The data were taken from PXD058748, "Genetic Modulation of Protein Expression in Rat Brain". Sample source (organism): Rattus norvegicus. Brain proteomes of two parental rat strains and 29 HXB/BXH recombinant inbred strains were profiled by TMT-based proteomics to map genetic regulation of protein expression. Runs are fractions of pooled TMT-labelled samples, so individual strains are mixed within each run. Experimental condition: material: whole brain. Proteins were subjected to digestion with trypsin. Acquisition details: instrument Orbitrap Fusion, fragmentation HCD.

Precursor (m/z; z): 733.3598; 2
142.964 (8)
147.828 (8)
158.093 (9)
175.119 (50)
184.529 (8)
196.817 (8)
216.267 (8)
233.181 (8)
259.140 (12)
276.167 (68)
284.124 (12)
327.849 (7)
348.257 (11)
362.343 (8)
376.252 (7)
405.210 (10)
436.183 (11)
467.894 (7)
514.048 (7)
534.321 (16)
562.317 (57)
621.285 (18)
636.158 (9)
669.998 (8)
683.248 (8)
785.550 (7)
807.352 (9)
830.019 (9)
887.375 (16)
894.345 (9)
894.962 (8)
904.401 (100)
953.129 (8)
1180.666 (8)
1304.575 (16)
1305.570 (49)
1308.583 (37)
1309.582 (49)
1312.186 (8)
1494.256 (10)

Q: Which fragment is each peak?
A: y1 +R (175.119) | y2 +T (276.167) | y3 +E (405.210) | y5 +SE (621.285) | y7 +GE (807.352) | y8 +P (904.401) | b1 +(tmtpro)-A (376.252) | b3 +GE (562.317) | y1-NH3 (158.093) | y2-NH3 (259.140) | y8-NH3 (887.375) | a1 (348.257) | a3 (534.321) | int. GEP (284.124)

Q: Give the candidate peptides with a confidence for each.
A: (tmtpro)-AGEPGESEETR 99%

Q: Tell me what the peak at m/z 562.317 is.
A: The identity of the m/z 562.317 peak is b3: the first 3 residues (AGE), charge 1+.

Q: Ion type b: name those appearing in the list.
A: b1 and b3.